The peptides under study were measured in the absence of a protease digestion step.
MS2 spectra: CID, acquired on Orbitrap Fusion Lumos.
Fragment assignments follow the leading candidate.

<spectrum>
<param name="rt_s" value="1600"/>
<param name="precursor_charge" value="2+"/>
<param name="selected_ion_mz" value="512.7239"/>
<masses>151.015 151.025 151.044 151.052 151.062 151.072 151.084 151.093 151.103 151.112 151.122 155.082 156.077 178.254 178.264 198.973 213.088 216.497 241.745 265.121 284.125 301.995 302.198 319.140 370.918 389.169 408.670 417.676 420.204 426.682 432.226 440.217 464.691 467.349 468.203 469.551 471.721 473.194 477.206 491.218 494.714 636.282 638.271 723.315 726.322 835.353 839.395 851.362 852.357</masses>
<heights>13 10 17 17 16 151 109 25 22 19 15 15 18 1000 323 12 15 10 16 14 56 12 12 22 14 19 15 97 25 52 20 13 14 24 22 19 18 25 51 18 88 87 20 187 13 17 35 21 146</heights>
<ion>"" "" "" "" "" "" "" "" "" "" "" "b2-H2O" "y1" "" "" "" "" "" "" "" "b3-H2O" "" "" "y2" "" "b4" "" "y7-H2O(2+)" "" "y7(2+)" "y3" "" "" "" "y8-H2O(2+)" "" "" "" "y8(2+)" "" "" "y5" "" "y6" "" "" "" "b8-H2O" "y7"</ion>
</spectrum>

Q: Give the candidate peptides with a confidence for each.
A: ATESGM(ox)LYH [0.99]

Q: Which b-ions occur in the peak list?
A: b4.